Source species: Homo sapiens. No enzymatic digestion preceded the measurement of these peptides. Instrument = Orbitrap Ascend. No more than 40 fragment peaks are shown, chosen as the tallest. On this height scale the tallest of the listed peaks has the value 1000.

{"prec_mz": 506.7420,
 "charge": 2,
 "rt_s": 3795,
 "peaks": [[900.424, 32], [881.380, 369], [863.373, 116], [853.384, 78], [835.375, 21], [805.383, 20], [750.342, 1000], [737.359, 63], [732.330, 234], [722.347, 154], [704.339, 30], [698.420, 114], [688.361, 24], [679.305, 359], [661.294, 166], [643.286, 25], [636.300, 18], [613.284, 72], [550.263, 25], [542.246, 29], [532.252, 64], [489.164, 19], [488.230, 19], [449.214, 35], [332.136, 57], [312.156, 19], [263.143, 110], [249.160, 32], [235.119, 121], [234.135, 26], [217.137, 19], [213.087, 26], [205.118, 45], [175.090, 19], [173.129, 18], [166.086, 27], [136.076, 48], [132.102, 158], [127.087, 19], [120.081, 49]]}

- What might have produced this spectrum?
    HPDVTEAML (0.99)

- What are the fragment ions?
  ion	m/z
y1	132.102
y2	263.143
b2	235.119
b4	449.214
b5	550.263
b6	679.305
b7	750.342
b8	881.380
b3-H2O	332.136
b5-H2O	532.252
b6-H2O	661.294
b7-H2O	732.330
b8-H2O	863.373
a7	722.347
a8	853.384
internal-PD	213.087
internal-PDV	312.156
internal-PDVTE	542.246
internal-PDVTEA	613.284

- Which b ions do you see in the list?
  b2, b4, b5, b6, b7 and b8.